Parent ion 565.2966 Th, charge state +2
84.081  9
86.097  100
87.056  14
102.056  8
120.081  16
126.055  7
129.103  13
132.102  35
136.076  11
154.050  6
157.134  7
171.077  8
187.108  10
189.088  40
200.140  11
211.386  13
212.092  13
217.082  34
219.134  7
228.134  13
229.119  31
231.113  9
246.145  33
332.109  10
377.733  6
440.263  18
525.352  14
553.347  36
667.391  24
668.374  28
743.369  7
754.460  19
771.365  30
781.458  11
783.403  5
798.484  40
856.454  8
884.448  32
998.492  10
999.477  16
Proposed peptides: {"SEDPRSVINL": "99%"}
Modified residues: none
Chemical formula: C47H80N14O18
Calculated mass: 1128.5775 Da
Intensity explained: 71%
Cleavages seen: 5 of 9
Neutral mass: 1128.579 Da
Residues whose order the peaks leave open: S1-E2, P4-V7
Peak annotations:
immonium L/I	86.097
a2	189.088
y7	798.484
PRSVI internal	553.347
y1	132.102
b2	217.082
y2	246.145
b8	884.448
y2-NH3	229.119
b7	771.365
PRSVIN internal	667.391
PRSV internal	440.263
immonium N	87.056
y2-H2O	228.134
y7-NH3	781.458
b3	332.109
b9	998.492
SV internal	187.108
a8	856.454
immonium E	102.056
a7	743.369

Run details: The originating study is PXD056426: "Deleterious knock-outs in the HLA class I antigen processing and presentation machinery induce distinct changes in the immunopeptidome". Source organism: Homo sapiens. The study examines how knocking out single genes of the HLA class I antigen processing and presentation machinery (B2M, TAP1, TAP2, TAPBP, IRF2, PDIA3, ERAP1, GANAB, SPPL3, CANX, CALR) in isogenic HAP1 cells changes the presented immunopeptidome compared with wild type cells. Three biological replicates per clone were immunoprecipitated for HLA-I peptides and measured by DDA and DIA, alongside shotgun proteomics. Conditions of this sample: strain: HAP1; material: cultured cells; extract: HLA class I immunopeptides (W6/32 immunoprecipitation). The analysis was done without digesting the sample with a protease. The peptide ions were fragmented by HCD; the mass spectrometer was Q Exactive HF.